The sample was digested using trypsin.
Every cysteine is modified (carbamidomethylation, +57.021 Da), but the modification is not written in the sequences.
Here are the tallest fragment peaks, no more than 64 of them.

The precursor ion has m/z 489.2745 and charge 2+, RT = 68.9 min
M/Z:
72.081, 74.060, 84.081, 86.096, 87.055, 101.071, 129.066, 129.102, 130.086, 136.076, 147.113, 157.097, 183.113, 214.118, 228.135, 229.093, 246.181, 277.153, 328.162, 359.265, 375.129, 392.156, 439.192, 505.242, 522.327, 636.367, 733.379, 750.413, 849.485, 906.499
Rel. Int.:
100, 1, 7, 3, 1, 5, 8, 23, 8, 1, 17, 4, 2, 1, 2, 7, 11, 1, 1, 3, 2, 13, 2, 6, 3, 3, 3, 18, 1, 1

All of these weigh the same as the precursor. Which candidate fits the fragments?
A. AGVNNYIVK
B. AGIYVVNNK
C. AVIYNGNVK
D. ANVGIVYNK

Candidate A. Ion types: b and y; matched: 10 for A, 4 for B, 3 for C and 3 for D.

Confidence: 0.99
Peak identities:
  147.11 y(1)
  246.18 y(2)
  359.27 y(3)
  522.33 y(4)
  636.37 y(5)
  750.41 y(6)
  849.49 y(7)
  906.50 y(8)
  129.07 b(2)
  228.14 b(3)
  129.10 y(1)-H2O
  130.09 y(1)-NH3
  733.38 y(6)-NH3
  439.19 b(5)-NH3
  101.07 a(2)
  157.10 int(GV)
  214.12 int(VN)
  229.09 int(NN)
  277.15 int(YI)
  328.16 int(VNN)
  392.16 int(NNY)
  505.24 int(NNYI)
  72.08 Imm-V
  84.08 Imm-K-NH3
  86.10 Imm-L/I
  87.06 Imm-N
  136.08 Imm-Y